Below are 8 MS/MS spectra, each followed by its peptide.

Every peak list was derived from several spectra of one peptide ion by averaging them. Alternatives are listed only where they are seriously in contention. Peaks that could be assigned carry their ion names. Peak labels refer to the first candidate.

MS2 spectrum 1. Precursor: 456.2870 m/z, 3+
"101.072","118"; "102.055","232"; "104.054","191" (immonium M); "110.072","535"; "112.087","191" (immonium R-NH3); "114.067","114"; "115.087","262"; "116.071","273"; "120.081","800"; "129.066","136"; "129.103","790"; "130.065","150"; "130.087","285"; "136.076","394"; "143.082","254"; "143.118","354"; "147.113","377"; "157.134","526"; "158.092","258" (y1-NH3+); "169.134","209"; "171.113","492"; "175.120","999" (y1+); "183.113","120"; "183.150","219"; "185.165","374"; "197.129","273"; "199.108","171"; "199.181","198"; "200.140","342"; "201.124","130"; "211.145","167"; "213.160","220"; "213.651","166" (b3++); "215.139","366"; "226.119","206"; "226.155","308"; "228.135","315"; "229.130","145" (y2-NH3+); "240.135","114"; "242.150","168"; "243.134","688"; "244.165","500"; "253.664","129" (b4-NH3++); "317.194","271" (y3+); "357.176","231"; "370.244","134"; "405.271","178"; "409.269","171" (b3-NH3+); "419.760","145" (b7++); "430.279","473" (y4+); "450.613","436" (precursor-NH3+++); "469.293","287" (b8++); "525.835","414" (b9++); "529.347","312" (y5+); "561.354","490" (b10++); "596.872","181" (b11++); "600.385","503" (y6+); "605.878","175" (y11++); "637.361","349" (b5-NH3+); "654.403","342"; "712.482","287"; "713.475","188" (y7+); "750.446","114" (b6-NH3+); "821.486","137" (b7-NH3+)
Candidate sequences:
* RIRPMIAVLAAR (confidence 0.99)
Modified residues: none
Source protein: Octaprenyl diphosphate synthase (ispB, P0AD57)
Organism: Escherichia coli
Order taken from the database: I2-R3, P4-M5

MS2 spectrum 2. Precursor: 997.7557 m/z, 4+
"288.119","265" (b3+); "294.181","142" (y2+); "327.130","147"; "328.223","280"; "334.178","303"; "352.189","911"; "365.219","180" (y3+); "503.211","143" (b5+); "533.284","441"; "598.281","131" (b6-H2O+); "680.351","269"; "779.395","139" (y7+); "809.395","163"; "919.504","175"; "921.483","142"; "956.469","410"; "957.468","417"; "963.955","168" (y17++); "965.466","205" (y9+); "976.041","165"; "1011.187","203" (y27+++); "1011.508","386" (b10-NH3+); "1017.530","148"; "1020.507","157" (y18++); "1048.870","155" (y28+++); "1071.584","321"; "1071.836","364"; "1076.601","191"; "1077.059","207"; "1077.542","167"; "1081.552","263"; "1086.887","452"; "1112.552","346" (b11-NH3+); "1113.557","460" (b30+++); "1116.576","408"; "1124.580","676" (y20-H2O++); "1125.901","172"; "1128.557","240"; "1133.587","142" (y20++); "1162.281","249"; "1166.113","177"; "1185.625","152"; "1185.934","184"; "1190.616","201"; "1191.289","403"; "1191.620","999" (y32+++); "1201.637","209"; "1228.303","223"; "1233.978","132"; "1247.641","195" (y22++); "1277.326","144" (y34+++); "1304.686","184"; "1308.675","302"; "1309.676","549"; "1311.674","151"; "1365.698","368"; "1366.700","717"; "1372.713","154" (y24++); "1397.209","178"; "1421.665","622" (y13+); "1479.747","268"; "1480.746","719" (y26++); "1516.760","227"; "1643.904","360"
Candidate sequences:
* SAEQSLIN[Deamidated]LATDHLDLLLIHRPDPLMDADEVADAFK (confidence 0.99)
Modified residues: deamidation on N8
Source protein: Oxidoreductase YdhF (ydhF, P76187)
Organism: Escherichia coli
Order taken from the database: S1-A2, L6-N8, T11-D12, H13-L14, D15-L16, H20-D23, P24-D27, A28-D29, V31-D33, F35-K36

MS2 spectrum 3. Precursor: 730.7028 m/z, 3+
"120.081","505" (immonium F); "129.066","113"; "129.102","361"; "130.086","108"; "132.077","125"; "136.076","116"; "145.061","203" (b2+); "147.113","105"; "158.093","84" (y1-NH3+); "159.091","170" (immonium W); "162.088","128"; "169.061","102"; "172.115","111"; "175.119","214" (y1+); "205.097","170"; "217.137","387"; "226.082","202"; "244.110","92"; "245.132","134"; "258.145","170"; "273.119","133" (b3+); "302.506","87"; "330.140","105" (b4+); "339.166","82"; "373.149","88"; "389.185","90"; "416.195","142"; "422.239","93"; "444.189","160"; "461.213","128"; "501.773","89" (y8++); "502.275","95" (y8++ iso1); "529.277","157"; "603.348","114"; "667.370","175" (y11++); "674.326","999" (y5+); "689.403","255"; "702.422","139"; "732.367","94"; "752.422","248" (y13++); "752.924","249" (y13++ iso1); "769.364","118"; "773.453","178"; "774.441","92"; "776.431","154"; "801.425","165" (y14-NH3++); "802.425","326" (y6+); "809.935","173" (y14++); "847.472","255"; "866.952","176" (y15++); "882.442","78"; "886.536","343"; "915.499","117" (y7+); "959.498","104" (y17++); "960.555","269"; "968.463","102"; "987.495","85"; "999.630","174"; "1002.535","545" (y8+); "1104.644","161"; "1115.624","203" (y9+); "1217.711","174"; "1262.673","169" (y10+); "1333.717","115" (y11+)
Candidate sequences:
* SGQGQNN[Deamidated]GLAFISLKPWSER (confidence 0.98)
Modified residues: deamidation on N7
Source protein: Multidrug resistance protein MdtF (mdtF, P37637)
Organism: Escherichia coli
Order taken from the database: S1-G2, G8-L9, P16-E19

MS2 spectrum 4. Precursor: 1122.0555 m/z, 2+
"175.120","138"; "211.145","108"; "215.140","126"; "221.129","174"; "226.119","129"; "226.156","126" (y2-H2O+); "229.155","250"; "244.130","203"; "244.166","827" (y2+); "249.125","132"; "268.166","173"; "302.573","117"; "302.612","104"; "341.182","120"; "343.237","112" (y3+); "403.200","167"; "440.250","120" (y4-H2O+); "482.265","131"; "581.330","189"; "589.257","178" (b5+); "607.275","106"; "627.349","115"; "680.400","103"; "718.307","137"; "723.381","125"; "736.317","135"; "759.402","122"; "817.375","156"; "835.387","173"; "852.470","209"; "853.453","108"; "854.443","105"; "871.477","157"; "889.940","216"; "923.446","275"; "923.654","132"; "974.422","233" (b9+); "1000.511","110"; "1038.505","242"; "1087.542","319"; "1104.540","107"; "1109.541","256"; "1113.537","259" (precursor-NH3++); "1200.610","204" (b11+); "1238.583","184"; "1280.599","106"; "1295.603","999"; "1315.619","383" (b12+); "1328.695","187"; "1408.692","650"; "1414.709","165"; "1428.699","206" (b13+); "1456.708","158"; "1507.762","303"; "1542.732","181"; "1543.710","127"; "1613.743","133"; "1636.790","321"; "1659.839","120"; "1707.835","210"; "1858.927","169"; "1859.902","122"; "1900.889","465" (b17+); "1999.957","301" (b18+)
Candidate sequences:
* RSEESNGVDLLDIIDEDVPK (confidence 0.90)
Modified residues: none
Order taken from the database: R1-S5, N6-D9, I14-D17, P19-K20

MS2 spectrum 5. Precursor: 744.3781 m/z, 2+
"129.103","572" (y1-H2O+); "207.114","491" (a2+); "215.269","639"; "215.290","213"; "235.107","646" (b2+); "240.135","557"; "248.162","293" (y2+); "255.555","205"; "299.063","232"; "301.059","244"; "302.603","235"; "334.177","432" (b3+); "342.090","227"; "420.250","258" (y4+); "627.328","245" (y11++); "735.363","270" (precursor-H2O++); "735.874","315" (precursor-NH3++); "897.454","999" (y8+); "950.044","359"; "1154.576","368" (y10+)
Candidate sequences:
* SFVEKPNHETATK (confidence 0.90)
Modified residues: none
Order taken from the database: S1-F2, E4-K5, P6-E9, T10-A11, T12-K13

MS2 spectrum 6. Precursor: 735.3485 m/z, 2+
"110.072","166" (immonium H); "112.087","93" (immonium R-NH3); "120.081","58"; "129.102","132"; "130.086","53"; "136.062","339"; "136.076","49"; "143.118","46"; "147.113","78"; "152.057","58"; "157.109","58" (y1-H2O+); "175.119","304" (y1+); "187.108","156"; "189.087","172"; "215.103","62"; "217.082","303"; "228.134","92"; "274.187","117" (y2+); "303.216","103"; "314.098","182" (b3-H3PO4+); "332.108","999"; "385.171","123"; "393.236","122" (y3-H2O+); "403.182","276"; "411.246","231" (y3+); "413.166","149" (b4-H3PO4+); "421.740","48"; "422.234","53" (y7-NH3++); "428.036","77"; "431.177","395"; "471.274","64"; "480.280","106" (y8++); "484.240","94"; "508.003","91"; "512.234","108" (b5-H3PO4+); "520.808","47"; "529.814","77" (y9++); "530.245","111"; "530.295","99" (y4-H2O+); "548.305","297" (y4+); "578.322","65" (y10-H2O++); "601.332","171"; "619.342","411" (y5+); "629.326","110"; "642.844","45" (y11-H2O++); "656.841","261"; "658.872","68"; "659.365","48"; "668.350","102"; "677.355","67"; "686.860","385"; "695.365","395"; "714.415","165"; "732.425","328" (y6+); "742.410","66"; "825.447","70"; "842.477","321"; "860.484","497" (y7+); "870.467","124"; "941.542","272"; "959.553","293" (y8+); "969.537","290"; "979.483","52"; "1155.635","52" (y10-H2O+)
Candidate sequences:
* S[Phospho]EDVVQLAHHVR (confidence 0.99)
Modified residues: phosphorylation on S1
Source protein: UDP-N-acetylenolpyruvoylglucosamine reductase (murB, P08373)
Organism: Escherichia coli
Order taken from the database: S1-D3

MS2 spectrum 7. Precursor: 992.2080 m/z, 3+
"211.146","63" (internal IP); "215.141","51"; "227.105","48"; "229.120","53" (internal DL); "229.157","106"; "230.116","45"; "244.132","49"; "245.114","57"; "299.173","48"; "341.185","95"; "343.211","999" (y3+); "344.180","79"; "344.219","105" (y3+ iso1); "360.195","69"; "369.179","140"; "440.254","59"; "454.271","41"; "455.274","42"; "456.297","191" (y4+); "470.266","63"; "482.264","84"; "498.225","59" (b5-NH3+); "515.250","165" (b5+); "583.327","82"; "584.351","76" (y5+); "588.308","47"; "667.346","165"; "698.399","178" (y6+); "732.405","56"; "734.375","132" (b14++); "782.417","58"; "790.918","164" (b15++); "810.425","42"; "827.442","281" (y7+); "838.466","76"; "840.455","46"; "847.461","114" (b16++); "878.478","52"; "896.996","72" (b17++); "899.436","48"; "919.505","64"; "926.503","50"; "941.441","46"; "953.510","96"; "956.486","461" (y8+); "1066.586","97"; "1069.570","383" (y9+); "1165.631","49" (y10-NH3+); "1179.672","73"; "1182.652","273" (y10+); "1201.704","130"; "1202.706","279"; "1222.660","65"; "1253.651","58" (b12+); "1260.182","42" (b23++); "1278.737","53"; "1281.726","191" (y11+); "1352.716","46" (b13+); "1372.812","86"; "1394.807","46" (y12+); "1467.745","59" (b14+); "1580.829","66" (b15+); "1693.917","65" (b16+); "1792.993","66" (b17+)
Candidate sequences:
* SLENAPDDVKLAVDLIVLLEENQIPAR (confidence 0.99)
Modified residues: none
Order taken from the database: S1-A5, P6-A12, P25-R27

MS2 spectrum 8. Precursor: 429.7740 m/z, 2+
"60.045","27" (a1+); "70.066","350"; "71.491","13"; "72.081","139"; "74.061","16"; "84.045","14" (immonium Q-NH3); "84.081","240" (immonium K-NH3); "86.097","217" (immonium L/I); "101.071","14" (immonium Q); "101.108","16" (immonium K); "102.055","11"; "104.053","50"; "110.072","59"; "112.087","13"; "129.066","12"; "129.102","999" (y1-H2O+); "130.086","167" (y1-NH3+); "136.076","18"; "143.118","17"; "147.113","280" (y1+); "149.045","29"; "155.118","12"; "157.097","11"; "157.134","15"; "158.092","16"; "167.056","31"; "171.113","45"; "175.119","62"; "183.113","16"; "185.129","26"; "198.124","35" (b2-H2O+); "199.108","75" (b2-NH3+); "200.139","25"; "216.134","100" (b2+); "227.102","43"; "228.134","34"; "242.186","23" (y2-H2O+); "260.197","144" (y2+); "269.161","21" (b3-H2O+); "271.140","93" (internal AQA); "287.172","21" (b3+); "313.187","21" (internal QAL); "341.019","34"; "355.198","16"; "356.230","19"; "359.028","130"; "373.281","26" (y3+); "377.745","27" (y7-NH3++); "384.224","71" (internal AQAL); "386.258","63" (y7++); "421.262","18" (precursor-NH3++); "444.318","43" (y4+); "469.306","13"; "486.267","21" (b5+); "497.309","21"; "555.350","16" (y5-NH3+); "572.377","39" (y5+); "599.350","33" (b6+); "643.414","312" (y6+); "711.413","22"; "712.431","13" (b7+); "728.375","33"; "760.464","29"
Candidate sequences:
* SKAQALLK (confidence 0.99)
Modified residues: none
Source protein: Uncharacterized protein YgaM (ygaM, P0ADQ7)
Organism: Escherichia coli
Order taken from the database: none

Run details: The sample was taken from Escherichia coli. Dissociation method: HCD.